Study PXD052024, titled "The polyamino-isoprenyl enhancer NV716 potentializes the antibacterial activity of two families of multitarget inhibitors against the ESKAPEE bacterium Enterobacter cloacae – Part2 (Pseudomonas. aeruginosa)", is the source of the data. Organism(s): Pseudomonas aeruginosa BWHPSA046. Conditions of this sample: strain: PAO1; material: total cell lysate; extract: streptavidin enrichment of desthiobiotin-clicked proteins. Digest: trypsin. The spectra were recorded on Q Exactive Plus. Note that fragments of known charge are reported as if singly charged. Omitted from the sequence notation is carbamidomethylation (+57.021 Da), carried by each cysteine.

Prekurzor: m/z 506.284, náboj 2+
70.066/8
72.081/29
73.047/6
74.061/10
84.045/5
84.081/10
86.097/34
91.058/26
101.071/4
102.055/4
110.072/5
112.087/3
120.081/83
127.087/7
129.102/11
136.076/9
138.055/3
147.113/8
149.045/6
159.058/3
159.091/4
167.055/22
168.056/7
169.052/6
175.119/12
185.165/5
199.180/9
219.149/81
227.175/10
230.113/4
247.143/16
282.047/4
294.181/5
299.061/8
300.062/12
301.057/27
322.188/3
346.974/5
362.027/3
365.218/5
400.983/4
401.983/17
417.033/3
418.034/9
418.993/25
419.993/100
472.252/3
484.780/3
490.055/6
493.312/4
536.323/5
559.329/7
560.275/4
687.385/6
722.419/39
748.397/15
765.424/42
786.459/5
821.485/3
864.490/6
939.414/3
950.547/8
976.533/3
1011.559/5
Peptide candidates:
1) FVTQK(+43.01)AFK: 90%
Chemical formula: C48H74N12O12
Bond coverage: 6 of 7
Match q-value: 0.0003
Stretches of unproven order: T3-Q4
Assigned peaks: 120.08 -> Imm-F | 219.15 -> a2+ | 765.42 -> y6+ | 72.08 -> Imm-V | 247.14 -> b2+ | 748.40 -> y6-NH3+ | 129.10 -> y1-H2O+ | 74.06 -> Imm-T | 84.08 -> Imm-K-NH3 | 147.11 -> y1+ | 864.49 -> y7+ | 1011.56 -> prec+ | 536.32 -> y4+ | 365.22 -> y3+ | 84.05 -> Imm-Q-NH3 | 294.18 -> y2+ | 101.07 -> Imm-Q | 472.25 -> int TQK(+43.01)A